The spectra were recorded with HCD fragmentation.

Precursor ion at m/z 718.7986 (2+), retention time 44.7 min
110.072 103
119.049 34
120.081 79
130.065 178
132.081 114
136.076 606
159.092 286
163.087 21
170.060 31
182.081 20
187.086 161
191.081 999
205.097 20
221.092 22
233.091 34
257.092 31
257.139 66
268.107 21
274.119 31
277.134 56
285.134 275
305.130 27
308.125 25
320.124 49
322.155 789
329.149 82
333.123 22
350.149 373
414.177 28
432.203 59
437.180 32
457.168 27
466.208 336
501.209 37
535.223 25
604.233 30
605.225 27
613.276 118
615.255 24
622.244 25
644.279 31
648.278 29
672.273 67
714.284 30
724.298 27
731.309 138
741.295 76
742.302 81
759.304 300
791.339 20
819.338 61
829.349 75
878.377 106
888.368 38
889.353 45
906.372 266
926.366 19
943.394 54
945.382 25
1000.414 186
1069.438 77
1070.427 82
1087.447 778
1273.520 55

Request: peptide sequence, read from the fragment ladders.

Neutral precursor mass: 1435.583 Da, from m/z 718.7986 at charge 2+.

Take water plus a proton (19.018) as the start and read the y series from the C-terminus:
y1 182.081: +163.063 = Y
y2 329.149: +147.068 = F
y3 466.208: +137.059 = H
y4 613.276: +147.068 = F
y6 829.349: +216.073 = tentatively D + T, or E + S, order unknown
y7 943.394: +114.045 = N
y8 1000.414: +57.020 = G
y9 1087.447: +87.033 = S
y10 1273.520: +186.073 = W
Taking the last y ion from MH+ leaves 163.07 = Y

b series, read from the N-terminus, starting from a proton (1.007):
b2 350.149: +349.142 = tentatively W + Y, order unknown
b3 437.180: +87.031 = S

What the steps support is YWSGN<216.073>FHFY; they leave the rest open.

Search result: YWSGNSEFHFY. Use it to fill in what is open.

216.073 Da is SE, whose residues add up to 216.075.
The peptide's calculated mass is 1435.583 Da.

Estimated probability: 99%
Ion assignments: y1 at 182.081; y2 at 329.149; y3 at 466.208; y4 at 613.276; y6 at 829.349; y7 at 943.394; y8 at 1000.414; y9 at 1087.447; y10 at 1273.520; b2 at 350.149; b3 at 437.180; y7-NH3 at 926.366; y9-H2O at 1069.438; y9-NH3 at 1070.427; y9-H2O^2 at 535.223; a2 at 322.155; int FH-CO at 257.139; int WS at 274.119; int FH at 285.134; int EFH at 414.177; int FHF at 432.203; int SEFH at 501.209; Imm-H at 110.072; Imm-F at 120.081; Imm-Y at 136.076; Imm-W at 159.092